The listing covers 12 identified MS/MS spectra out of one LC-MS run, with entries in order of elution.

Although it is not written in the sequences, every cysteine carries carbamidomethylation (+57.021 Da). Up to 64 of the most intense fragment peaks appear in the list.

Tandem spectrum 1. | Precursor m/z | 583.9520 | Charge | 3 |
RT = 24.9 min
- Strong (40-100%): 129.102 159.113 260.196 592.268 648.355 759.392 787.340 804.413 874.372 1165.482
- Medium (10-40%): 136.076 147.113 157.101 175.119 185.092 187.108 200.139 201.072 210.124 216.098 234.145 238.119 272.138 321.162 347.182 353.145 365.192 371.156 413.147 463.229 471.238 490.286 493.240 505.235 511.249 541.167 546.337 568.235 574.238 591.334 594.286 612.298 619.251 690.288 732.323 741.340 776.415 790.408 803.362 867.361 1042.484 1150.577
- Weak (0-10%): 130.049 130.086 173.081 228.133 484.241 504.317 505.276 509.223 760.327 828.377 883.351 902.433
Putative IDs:
1. EAAKETESQQGTTELK | strong
Mass error: -4.9 ppm | Matched intensity: 30%
Peak assignments: 129.102: y1-H2O; 648.355: y6; 759.392: y7-NH3; 260.196: y2; 776.415: y7; 741.340: b7-H2O; 147.113: y1; 612.298: b6-H2O; 591.334: y5; 490.286: y4; 511.249: b5-H2O; 130.086: y1-NH3; 828.377: b8-H2O

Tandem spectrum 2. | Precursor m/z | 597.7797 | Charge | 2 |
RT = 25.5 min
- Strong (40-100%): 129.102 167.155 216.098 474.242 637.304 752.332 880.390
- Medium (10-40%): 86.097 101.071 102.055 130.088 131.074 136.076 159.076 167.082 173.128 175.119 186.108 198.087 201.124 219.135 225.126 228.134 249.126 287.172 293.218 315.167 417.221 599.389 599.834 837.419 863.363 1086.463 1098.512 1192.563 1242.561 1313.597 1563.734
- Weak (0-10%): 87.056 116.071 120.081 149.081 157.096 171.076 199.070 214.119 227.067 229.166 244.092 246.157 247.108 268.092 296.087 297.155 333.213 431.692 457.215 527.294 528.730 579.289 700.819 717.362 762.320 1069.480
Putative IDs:
1. TGGVQDYGGNAR | very strong
Mass error: +2.0 ppm | Matched intensity: 43%
Peak assignments: 637.304: y6; 216.098: b3; 752.332: y7; 880.390: y8; 474.242: y5; 287.172: a4; 175.119: y1; 159.076: b2; 136.076: immonium Y; 863.363: y8-NH3; 101.071: immonium Q; 315.167: b4; 417.221: y4; 198.087: b3-H2O; 431.692: y8-H2O++; 87.056: immonium N; 214.119: int. GGV; 457.215: y5-NH3; 246.157: y2; 297.155: b4-H2O

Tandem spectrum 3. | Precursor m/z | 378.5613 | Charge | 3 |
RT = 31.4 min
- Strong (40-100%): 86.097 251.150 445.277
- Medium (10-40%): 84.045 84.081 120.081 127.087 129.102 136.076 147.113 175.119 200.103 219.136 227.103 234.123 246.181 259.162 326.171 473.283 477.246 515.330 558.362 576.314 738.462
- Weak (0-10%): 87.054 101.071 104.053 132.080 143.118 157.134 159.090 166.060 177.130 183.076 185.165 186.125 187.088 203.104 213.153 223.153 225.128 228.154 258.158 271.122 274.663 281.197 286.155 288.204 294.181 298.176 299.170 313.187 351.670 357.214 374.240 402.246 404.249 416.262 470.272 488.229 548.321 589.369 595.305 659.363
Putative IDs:
1. LHPEVIAQVK | very strong
Mass error: +1.4 ppm | Matched intensity: 52%
Peak assignments: 86.097: immonium L/I; 251.150: b2; 445.277: y4; 129.102: y1-H2O; 246.181: y2; 147.113: y1; 84.081: immonium K-NH3; 477.246: b4; 326.171: int. PEV; 576.314: b5; 558.362: y5; 84.045: immonium E-H2O; 357.214: y3-NH3; 101.071: immonium Q; 313.187: int. IAQ; 223.153: a2; 548.321: a5; 374.240: y3; 299.170: int. AQV

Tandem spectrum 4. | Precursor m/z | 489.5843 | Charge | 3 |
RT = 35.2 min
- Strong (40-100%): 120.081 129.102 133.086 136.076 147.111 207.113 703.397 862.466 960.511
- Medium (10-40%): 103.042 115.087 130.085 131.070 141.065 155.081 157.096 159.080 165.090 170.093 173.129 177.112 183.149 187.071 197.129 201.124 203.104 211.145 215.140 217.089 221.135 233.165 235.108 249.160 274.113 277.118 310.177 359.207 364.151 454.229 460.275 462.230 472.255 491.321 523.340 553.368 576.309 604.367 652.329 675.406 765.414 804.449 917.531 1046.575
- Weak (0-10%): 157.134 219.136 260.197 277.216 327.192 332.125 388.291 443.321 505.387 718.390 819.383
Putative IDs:
1. ADSFELEASEKLK | very strong
Mass error: +0.7 ppm | Matched intensity: 27%
Peak assignments: 120.081: immonium F; 129.102: y1-H2O; 147.111: y1; 675.406: y6; 804.449: y7; 917.531: y8; 130.085: y1-NH3; 187.071: b2; 604.367: y5; 1046.575: y9; 364.151: int. SFE; 260.197: y2; 388.291: y3

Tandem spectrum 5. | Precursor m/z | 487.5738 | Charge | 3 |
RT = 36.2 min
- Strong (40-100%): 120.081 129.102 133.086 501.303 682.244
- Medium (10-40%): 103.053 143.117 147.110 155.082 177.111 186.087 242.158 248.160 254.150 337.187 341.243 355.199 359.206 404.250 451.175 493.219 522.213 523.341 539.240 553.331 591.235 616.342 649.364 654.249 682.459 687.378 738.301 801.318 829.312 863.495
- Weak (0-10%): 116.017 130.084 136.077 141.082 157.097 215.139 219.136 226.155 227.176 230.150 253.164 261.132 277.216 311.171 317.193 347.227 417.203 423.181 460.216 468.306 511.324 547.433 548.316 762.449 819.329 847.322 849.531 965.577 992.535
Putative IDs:
1. EMAHACFLPGVTK | very strong
Mass error: +3.0 ppm | Matched intensity: 44%
Peak assignments: 501.303: y5; 120.081: immonium F; 129.102: y1-H2O; 682.244: b6-H2O; 248.160: y2; 829.312: b7-H2O; 254.150: int. PGV; 147.110: y1; 522.213: b5-H2O; 451.175: b4-H2O; 404.250: y4; 355.199: int. PGVT; 130.084: y1-NH3; 230.150: y2-H2O; 819.329: a7; 347.227: y3; 847.322: b7

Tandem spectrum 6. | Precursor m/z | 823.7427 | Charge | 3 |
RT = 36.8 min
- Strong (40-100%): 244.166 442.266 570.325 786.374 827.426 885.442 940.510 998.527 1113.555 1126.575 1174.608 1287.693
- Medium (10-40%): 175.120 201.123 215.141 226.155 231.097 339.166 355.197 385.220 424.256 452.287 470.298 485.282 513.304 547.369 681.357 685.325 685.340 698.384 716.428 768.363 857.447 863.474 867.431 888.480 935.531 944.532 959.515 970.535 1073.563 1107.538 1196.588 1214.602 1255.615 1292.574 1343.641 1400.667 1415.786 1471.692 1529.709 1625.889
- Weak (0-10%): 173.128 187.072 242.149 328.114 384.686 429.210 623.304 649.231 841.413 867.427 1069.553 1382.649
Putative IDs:
1. RIDNGETVLDTEGELEQGAPTPK | very strong
Mass error: +1.3 ppm | Matched intensity: 65%
Peak assignments: 885.442: b8; 244.166: y2; 1126.575: y11; 1113.555: b10; 998.527: b9; 786.374: b7; 442.266: y4; 827.426: y8; 570.325: y6; 940.510: y9; 424.256: y4-H2O; 698.384: y7; 768.363: b7-H2O; 1529.709: b14; 857.447: a8; 685.325: b6; 1343.641: b12; 681.357: y7-NH3; 970.535: a9; 1471.692: y14; 1255.615: y12; 1214.602: b11; 513.304: y5; 867.431: b8-H2O; 201.123: int. TV; 385.220: b3; 226.155: y2-H2O; 1400.667: b13; 1196.588: b11-H2O; 231.097: int. ET; 1069.553: y10; 1382.649: b13-H2O; 187.072: int. GE; 384.686: b7-H2O++; 173.128: int. TV-CO

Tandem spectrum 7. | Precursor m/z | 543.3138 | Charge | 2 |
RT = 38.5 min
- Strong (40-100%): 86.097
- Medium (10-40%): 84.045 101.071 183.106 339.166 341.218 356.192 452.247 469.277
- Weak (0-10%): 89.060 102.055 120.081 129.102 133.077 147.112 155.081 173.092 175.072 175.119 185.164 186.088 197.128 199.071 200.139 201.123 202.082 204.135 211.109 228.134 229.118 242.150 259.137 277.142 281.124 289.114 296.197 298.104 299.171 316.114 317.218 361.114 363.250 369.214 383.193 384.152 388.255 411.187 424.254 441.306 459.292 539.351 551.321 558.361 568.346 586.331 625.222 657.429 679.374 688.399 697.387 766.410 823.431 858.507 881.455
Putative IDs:
1. EADIVVAALGK | very strong
Mass error: +0.2 ppm | Matched intensity: 45%
Peak assignments: 86.097: immonium L/I; 341.218: int. VVAA; 84.045: immonium E-H2O; 657.429: y7; 558.361: y6; 129.102: y1-H2O; 242.150: int. VAA; 298.104: b3-H2O; 459.292: y5; 204.135: y2; 173.092: a2; 102.055: a1; 317.218: y3; 411.187: b4-H2O; 388.255: y4; 316.114: b3; 147.112: y1

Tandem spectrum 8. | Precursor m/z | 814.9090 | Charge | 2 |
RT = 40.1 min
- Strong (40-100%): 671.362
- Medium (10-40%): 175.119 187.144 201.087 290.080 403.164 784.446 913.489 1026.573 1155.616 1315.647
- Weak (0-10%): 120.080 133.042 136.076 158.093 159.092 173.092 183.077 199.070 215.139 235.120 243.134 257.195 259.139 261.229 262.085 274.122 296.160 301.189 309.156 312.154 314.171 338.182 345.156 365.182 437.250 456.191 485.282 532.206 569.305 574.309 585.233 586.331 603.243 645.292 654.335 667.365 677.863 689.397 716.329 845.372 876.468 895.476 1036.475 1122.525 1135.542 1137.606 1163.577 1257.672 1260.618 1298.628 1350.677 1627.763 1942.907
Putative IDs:
1. EALCELEIPHVYR | very strong
Mass error: +0.4 ppm | Matched intensity: 80%
Peak assignments: 671.362: y5; 1026.573: y8; 913.489: y7; 1155.616: y9; 784.446: y6; 1315.647: y10; 201.087: b2; 290.080: int. CE; 403.164: int. LCE; 175.119: y1; 173.092: a2; 235.120: int. PH; 338.182: y2; 133.042: immonium C(cam); 532.206: int. CELE; 654.335: y5-NH3; 183.077: b2-H2O; 136.076: immonium Y; 215.139: int. EL-CO; 569.305: y9-H2O++; 1137.606: y9-H2O; 314.171: b3; 437.250: y3; 274.122: int. LC; 158.093: y1-NH3; 585.233: b5-H2O; 243.134: int. EL; 716.329: b6; 574.309: y4; 603.243: b5; 456.191: b4-H2O; 845.372: b7; 296.160: b3-H2O; 895.476: y7-H2O; 1298.628: y10-NH3; 262.085: int. CE-CO

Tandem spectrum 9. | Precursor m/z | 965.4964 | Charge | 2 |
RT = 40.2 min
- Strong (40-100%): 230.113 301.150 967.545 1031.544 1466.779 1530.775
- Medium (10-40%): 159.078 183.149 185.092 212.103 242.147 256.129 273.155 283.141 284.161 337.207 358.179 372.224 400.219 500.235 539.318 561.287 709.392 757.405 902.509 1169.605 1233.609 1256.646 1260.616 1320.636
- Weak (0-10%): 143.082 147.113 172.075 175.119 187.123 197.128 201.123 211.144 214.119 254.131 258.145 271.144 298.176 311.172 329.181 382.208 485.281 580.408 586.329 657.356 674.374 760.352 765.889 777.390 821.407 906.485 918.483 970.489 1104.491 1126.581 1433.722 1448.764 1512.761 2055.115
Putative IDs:
1. SAAAVPISSDPIM[Oxidation]IGVEEK | very strong
Mass error: +0.9 ppm | Matched intensity: 74%
Peak assignments: 301.150: b4; 1530.775: y14; 230.113: b3; 1031.544: y9; 1466.779: y14-CH4SO; 967.545: y9-CH4SO; 1320.636: y12; 283.141: b4-H2O; 159.078: b2; 183.149: int. PI-CO; 500.235: int. PISSD; 561.287: y5; 400.219: b5; 273.155: a4; 212.103: b3-H2O; 372.224: a5; 757.405: y7-CH4SO; 1233.609: y11; 358.179: int. PIM[Oxidation]; 1169.605: y11-CH4SO; 821.407: y7; 298.176: int. PIS; 765.889: y14++; 211.144: int. PI; 382.208: b5-H2O; 258.145: y2-H2O; 143.082: int. AA; 197.128: int. VP; 147.113: y1; 674.374: y6; 201.123: int. IS; 1433.722: y13; 1512.761: y14-H2O; 214.119: int. AAA

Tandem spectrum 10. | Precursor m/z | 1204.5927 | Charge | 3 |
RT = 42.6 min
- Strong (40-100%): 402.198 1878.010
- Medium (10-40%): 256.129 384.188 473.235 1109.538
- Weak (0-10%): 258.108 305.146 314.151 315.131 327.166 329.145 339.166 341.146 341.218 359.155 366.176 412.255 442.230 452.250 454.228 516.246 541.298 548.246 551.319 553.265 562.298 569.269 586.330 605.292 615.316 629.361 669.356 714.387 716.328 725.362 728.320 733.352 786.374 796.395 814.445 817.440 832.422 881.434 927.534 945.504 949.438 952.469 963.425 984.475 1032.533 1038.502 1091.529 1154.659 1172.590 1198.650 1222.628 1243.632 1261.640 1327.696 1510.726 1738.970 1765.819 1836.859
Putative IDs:
1. VQLAEQYLSSAALGDANADAIKQGTFYAGGQAPASQ | strong
Mass error: +0.6 ppm | Matched intensity: 52%
Peak assignments: 402.198: y4; 473.235: y5; 256.129: int. PAS; 384.188: y4-H2O; 1510.726: y15; 832.422: b7; 341.218: b3; 945.504: b8; 1261.640: b12; 669.356: b6; 442.230: int. QLAE; 1172.590: b11-H2O; 949.438: y10; 305.146: y3; 329.145: int. AEQ; 412.255: b4; 1243.632: b12-H2O; 327.166: int. APAS; 541.298: b5; 786.374: y9; 1032.533: b9; 258.108: int. EQ

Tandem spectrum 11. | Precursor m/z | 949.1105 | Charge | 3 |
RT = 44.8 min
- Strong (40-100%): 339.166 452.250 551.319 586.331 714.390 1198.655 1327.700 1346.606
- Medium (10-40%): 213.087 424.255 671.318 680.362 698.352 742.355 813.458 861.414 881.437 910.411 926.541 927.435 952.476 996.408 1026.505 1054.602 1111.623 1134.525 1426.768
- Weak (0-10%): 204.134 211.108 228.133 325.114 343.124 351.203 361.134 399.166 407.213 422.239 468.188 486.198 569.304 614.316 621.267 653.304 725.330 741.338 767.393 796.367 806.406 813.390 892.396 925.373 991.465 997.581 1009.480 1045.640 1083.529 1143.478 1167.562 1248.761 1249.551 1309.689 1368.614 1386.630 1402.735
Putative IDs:
1. SPVCNLAANVGTSDIPDWSYFEAFGK | very strong
Mass error: +1.1 ppm | Matched intensity: 29%
Peak assignments: 1346.606: y11; 1026.505: b10; 927.435: b9; 1134.525: y9; 698.352: y6; 742.355: b7; 671.318: b6; 861.414: y7; 910.411: y16++; 422.239: y4; 813.390: b8; 1386.630: b14; 1249.551: y10; 204.134: y2; 351.203: y3; 796.367: b8-NH3; 399.166: int. PDW; 1009.480: b10-NH3; 1368.614: b14-H2O; 725.330: b7-NH3; 361.134: int. GTSD; 486.198: int. PDWS; 1083.529: b11; 653.304: b6-H2O

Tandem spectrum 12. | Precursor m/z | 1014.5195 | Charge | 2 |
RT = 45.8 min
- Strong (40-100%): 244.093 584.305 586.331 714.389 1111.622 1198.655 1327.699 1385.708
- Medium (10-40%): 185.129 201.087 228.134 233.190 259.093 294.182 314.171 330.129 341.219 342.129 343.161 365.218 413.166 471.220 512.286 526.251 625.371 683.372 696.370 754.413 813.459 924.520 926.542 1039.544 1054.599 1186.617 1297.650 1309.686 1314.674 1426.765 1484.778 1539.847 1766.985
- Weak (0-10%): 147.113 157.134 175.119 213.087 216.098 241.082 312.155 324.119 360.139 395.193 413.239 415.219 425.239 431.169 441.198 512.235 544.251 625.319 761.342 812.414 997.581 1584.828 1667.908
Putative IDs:
1. LAEETVAQFDGLEIFAFK | very strong
Mass error: -0.4 ppm | Matched intensity: 30%
Peak assignments: 1385.708: y12; 512.286: y4; 924.520: y8; 1186.617: y10; 1297.650: y11-NH3; 1039.544: y9; 625.371: y5; 185.129: b2; 1484.778: y13; 526.251: b5-H2O; 365.218: y3; 294.182: y2; 342.129: int. EET-H2O; 1314.674: y11; 754.413: y6; 330.129: int. AEE; 314.171: b3; 157.134: a2; 625.319: b6-H2O; 147.113: y1; 360.139: int. EET; 413.239: int. GLEI

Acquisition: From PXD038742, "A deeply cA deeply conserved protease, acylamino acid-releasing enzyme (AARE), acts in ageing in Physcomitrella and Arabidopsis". The study examines the role of acylamino acid-releasing enzymes (AARE), proteases acting on oxidized proteins, in plant ageing in the moss Physcomitrella and in Arabidopsis. Proteomics here covers immunoprecipitations of Citrine-tagged PpAARE isoforms from Physcomitrella protonema to identify the tagged protein and its interaction partners, including other AARE isoforms. Protonema extracts; anti-GFP (GFP-Trap) immunoprecipitation of Citrine-tagged AARE; SDS-PAGE band excision or on-bead trypsin digestion, C18 StageTips; nanoLC-MS/MS on Orbitrap Q Exactive Plus; Mascot and MaxQuant label-free quantification. The sample: organism: Physcomitrella patens. enzyme=trypsin.